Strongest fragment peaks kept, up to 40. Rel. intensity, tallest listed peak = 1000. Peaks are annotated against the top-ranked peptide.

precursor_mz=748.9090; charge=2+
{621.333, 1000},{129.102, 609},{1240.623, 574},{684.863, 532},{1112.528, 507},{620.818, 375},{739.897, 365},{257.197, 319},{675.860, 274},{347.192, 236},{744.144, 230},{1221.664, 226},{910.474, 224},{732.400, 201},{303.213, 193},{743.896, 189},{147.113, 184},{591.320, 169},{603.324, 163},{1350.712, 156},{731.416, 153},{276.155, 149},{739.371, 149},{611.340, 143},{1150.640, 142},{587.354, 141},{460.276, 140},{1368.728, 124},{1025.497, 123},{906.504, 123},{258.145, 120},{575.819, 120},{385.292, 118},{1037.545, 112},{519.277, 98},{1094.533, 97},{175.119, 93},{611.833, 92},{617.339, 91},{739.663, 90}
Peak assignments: 147.113 = y1+, 276.155 = y2+, 347.192 = y3+, 460.276 = y4+, 591.320 = y5+, 910.474 = y8+, 1025.497 = y9+, 1112.528 = y10+, 1240.623 = y11+, 620.818 = y11++, 1368.728 = y12+, 684.863 = y12++, 257.197 = b2+, 385.292 = b3+, 587.354 = b5+, 906.504 = b8+, 1037.545 = b9+, 519.277 = b9++, 1150.640 = b10+, 575.819 = b10++, 1221.664 = b11+, 611.340 = b11++, 1350.712 = b12+, 675.860 = b12++, 129.102 = y1-H2O+, 258.145 = y2-H2O+, 1094.533 = y10-H2O+, 732.400 = b6-H2O+, 739.897 = p-H2O++
Sequence: KKKSDYGVMLAEK, probability 0.99
PTMs: none; Chemical formula: C66H113N17O20S; Calculated monoisotopic mass: 1495.8069 Da; Intensity explained: 73%; Bond coverage: 10 of 12; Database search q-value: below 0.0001; Source protein: Small ribosomal subunit protein uS4 (rpsD, B2UNG3); Residues: 43-55; Order taken from the database: Y6-V8

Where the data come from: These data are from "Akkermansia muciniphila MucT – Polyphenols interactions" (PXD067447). Sample from Akkermansia muciniphila ATCC BAA-835. Sample conditions: strain: MucT (ATCC BAA-835); material: cells; medium: basal medium; treatment: vehicle control; time: 12 h. The proteins underwent trypsin digestion. Acquisition details: instrument Orbitrap Exploris 480, fragmentation HCD.